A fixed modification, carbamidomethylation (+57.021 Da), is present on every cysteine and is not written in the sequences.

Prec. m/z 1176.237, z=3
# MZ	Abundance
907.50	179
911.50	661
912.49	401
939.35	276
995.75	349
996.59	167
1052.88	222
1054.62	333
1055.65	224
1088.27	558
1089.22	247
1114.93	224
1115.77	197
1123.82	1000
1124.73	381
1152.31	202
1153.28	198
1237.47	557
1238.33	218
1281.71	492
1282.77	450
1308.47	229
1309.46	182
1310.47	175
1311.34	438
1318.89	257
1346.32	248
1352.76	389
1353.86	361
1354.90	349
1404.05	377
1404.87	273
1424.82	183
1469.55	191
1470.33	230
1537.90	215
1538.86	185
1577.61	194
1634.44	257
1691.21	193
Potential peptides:
1) TPNLCHLAPAGHTYVEDLNAAGGIYAVMSEINK (fairly confident, 90%)
Elemental formula: C154H240N42O49S2 | Theoretical neutral mass: 3525.7021 Da | Share of listed intensity explained: 60% | Cleavages seen: 13 of 32 | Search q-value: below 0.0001 | From protein: Dihydroxy-acid dehydratase (ilvD, A0ABT5USW9) | Residues: 297-329 | Species: Eubacterium limosum | Stretches of unproven order: T1-L7, P9-L18, G23-I24, A26-V27, S29-E30, I31-N32
Fragment assignments:
y9	1054.62
y12 +GGI	1281.71
y13 +A	1352.76
y15 +NA	1537.90
y26++	1346.32
b8	907.50
b18++	995.75
b19++ +N	1052.88
b20++ +A	1088.27
b21++ +A	1123.82
b22++ +G	1152.31
b24++ +GI	1237.47
b25++ +Y	1318.89
b27++ +AV	1404.05
b28++ +M	1469.55
b30++ +SE	1577.61
b32++ +IN	1691.21
b17++ or y18-H2O++	939.35
y9 M+1	1055.65
y12 M+1	1282.77
y13 M+1	1353.86
y15 M+1	1538.86

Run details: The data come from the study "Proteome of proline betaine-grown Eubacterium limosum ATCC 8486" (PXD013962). Sample origin: Eubacterium limosum. Conditions of this sample: strain: ATCC 8486; material: cells; medium: defined medium with 50 mM proline betaine; treatment: growth substrate proline betaine. The enzyme used for digestion was trypsin. Tandem mass spectra were obtained on Orbitrap Fusion. Fragments were measured at unit resolution, so match them within 0.5 m/z.